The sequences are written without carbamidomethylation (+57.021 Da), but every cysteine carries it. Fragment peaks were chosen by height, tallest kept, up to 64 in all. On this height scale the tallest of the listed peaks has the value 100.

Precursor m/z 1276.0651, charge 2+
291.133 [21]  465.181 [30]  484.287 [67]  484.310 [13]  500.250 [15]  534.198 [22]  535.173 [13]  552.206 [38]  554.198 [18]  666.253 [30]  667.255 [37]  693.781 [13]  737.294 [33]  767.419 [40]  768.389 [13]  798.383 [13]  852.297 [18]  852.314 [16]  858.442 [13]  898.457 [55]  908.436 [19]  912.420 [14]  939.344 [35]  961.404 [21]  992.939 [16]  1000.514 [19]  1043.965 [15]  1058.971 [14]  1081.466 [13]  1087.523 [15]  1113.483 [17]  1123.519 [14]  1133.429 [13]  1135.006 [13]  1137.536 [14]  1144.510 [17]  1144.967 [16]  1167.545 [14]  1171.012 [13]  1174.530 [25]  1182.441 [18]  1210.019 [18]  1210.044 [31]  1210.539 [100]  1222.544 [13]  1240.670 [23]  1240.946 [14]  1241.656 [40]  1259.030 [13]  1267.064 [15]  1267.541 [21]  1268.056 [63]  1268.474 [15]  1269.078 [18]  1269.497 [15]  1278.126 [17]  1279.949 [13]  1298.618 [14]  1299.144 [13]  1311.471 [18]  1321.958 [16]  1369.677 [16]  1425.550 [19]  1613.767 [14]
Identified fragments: 465.181: y4+; 484.287: b4+; 534.198: y5-H2O+; 535.173: y5-NH3+; 552.206: y5+; 666.253: y6+; 737.294: y7+; 767.419: b6+; 798.383: b13-NH3++; 852.314: y8+; 898.457: b7+; 939.344: y9+; 1043.965: b18++; 1174.530: b20++; 1182.441: y11+; 1210.044: b21++; 1240.670: b10+; 1267.064: parent-H2O++; 1267.541: parent-NH3++; 1311.471: y12+; 1369.677: b11+
Plausible peptides: {"VDLRPWMTQIEDQSDANSCTAN": 0.99}
Elemental formula: C104H163N31O40S2 | Theoretical neutral mass: 2550.1115 Da | Mass error: +1.6 ppm | Matched intensity: 41% | Cleavages seen: 13 of 21 | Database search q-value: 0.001

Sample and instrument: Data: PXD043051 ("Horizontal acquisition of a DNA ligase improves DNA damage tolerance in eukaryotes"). Sample: Adineta vaga. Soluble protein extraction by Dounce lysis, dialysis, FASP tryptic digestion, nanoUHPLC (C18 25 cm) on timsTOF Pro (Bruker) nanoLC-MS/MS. The protein sample was treated with trypsin for digestion. Acquisition instrument: timsTOF Pro.